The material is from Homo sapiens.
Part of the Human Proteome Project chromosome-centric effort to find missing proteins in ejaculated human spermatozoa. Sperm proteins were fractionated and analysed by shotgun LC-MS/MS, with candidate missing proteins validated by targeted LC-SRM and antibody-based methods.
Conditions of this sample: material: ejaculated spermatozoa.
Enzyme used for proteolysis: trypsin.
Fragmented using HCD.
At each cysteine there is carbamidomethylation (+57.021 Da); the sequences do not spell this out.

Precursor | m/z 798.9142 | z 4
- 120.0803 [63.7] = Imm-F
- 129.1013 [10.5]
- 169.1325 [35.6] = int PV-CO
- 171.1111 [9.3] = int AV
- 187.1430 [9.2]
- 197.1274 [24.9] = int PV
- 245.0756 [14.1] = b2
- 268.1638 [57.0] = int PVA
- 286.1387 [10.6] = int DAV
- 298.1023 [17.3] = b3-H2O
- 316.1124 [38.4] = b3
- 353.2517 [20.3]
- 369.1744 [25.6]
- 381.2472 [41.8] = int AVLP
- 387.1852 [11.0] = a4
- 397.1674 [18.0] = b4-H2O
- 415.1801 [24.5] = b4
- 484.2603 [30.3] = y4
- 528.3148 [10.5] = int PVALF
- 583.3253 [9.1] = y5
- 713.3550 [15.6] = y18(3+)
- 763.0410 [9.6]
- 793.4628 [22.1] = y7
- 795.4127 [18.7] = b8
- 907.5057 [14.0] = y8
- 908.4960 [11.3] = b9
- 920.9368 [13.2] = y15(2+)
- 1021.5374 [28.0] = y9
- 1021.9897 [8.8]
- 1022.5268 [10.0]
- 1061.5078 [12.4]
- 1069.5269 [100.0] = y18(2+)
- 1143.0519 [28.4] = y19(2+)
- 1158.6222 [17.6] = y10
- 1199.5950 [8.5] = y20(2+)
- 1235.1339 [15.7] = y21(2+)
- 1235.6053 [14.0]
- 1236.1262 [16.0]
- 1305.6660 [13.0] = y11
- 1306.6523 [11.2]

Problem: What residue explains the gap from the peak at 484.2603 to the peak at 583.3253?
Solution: gap=99.0650; residue=valine (V); residue mass=99.0684

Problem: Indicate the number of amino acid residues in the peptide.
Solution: 28 amino acid residues.

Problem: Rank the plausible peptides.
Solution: EDAVLPVALFPSLCEFVFHNNPLVAHTR
Conf.: almost certain, 99%
Next best: none close